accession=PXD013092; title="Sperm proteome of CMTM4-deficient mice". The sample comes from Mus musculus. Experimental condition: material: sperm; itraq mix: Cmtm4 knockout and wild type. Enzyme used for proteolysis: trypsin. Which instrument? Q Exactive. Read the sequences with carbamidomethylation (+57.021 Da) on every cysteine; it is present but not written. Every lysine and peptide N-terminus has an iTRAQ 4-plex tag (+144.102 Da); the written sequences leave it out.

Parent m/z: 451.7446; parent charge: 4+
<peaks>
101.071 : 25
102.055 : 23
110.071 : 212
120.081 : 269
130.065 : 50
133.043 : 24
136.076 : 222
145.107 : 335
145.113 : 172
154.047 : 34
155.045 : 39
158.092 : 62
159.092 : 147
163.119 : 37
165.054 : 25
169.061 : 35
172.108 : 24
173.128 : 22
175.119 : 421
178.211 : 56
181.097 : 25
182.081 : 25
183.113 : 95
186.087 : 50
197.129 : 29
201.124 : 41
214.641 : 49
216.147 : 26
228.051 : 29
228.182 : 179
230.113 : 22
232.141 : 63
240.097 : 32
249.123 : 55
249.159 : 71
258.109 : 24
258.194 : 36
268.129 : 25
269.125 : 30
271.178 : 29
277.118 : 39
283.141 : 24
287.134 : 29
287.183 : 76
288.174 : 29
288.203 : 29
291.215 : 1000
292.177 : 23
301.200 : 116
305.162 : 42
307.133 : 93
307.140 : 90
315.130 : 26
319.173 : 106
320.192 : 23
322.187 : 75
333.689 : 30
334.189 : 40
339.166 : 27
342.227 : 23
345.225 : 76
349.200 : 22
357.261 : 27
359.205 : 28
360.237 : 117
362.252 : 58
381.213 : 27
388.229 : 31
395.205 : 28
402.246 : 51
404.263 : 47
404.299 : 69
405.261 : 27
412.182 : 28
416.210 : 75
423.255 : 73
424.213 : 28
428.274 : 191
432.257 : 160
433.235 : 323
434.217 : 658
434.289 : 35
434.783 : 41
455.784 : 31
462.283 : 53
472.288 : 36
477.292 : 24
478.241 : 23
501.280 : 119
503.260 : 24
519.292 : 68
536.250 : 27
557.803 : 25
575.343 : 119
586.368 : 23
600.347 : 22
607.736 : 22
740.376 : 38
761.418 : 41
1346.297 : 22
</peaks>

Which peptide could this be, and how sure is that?
SSISPGQELWFHK - high

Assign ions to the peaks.
m/z 101.071: Q immonium
m/z 102.055: E immonium
m/z 110.071: H immonium
m/z 120.081: F immonium
m/z 159.092: W immonium
m/z 214.641: y2++
m/z 232.141: b1
m/z 283.141: internal-PGQ
m/z 288.174: y3++
m/z 291.215: y1
m/z 292.177: y5+++
m/z 315.130: internal-GQE
m/z 319.173: b2
m/z 381.213: y4++
m/z 404.263: a3
m/z 412.182: internal-PGQE
m/z 428.274: y2
m/z 432.257: b3
m/z 501.280: b4-H2O
m/z 519.292: b4
m/z 575.343: y3
m/z 761.418: y4

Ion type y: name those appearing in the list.
y1, y2, y3, y4 and y5.

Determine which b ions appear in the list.
b1, b2, b3 and b4.

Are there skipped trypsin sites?
No missed cleavages.

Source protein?
Endothelial lipase (Lipg, Q9WVG5), residues 470 to 482.